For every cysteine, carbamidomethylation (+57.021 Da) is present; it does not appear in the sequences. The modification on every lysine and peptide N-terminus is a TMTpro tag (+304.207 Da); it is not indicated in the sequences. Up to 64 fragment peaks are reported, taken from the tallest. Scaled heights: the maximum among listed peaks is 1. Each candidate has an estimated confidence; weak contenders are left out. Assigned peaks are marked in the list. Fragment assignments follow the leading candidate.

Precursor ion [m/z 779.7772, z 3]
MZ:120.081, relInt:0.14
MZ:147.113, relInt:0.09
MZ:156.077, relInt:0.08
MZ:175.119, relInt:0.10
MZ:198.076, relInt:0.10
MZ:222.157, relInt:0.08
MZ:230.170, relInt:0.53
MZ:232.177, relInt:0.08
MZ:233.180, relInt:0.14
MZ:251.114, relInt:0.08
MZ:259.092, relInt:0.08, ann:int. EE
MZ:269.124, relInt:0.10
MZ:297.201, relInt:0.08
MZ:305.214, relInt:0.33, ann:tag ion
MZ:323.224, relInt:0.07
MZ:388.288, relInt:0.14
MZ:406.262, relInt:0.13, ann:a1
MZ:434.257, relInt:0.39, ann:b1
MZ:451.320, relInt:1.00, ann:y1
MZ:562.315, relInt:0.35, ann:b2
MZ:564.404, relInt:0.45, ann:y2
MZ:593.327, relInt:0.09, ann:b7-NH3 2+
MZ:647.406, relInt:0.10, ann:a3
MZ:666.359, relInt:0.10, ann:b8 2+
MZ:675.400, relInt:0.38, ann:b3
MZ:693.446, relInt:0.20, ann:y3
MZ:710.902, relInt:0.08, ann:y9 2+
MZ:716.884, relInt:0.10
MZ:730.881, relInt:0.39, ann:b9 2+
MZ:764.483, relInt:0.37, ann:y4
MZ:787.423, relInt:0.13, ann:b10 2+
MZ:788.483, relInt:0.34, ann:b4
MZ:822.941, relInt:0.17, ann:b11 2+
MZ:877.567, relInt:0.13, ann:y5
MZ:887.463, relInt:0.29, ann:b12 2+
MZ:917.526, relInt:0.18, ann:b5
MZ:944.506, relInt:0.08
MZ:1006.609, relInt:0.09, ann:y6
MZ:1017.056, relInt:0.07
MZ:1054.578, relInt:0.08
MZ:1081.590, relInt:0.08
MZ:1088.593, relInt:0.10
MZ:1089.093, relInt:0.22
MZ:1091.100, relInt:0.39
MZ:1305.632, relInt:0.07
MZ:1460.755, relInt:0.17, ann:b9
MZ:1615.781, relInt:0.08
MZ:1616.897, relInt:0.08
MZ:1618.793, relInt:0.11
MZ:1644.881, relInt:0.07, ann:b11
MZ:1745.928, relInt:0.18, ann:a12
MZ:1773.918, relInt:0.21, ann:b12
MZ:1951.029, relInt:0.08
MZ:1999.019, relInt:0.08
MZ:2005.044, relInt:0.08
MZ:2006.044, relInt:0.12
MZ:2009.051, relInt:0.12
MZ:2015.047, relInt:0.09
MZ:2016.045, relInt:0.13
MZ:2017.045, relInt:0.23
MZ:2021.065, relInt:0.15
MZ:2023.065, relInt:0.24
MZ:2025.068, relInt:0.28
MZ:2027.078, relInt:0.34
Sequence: EQLLEREEEIAELK 99%

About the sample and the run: The biological source of the sample is Rattus norvegicus. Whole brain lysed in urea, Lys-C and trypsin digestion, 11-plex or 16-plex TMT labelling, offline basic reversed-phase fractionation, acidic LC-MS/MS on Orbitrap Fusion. Sample conditions: material: whole brain. Proteolytic enzyme: trypsin. Data were collected with HCD fragmentation on Orbitrap Fusion.